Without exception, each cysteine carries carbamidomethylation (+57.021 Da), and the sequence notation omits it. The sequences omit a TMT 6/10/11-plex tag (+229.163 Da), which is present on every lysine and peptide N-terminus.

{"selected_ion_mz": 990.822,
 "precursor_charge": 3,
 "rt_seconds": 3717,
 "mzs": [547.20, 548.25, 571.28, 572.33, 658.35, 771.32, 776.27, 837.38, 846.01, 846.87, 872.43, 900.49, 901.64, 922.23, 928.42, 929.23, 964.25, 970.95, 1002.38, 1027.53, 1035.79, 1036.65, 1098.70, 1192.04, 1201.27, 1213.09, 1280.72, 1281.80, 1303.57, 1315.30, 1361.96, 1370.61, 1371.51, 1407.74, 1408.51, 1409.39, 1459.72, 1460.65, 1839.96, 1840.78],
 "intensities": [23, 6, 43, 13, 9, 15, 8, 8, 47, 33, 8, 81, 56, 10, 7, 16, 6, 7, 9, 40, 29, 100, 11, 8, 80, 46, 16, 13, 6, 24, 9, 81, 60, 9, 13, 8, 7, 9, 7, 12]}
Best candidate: unidentified
Observed mass: 2969.444 Da

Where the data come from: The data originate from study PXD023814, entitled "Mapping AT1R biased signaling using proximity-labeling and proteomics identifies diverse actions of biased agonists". The sample was obtained from Homo sapiens. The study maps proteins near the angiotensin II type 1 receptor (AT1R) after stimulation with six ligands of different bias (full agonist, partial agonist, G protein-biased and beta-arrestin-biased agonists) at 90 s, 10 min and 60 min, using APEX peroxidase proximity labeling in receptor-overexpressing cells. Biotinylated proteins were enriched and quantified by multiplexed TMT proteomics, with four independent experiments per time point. Conditions of this sample: material: cells (streptavidin-enriched proximity-labeled proteins); genotype: doxycycline-inducible AT1R-APEX overexpression; extract: biotin-streptavidin enrichment; method: TMT multiplexed labeling, Orbitrap. Digestion protease: trypsin. Peptides were fragmented with CID. MS2 resolution: low (0.5 m/z tolerance).